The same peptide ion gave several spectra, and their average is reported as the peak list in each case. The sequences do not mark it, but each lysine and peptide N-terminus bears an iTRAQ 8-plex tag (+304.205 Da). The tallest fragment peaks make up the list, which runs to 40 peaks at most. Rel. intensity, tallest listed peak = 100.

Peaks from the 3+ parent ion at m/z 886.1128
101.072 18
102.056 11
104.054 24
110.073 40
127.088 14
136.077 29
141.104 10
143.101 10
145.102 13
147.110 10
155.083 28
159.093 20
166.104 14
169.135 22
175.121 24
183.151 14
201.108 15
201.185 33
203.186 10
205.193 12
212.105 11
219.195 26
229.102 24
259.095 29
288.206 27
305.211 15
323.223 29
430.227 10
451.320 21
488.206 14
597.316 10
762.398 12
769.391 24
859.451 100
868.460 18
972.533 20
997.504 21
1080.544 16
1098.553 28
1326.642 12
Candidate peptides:
1) GFMEVETPMMQVIPGGASARPF	fairly high, 90%
PTMs: only the fixed ones
Elemental formula: C111[13C]7H186N29[15N]O33S3
Theoretical neutral mass: 2655.3166 Da
Intensity explained: 42%
Fragment matches: y9 = 859.451, b7 = 1098.553, imm. M = 104.054, b4 = 769.391, b6 = 997.504, y10 = 972.533, imm. Q = 101.072, b5 = 868.460, b7-H2O = 1080.544, tag ion = 305.211, int(PMMQ) = 488.206, y8 = 762.398, b9 = 1326.642, imm. E = 102.056, int(PGG) = 212.105, y9^2+ = 430.227

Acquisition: The sample originates from Escherichia coli. MS/MS fragmentation: HCD.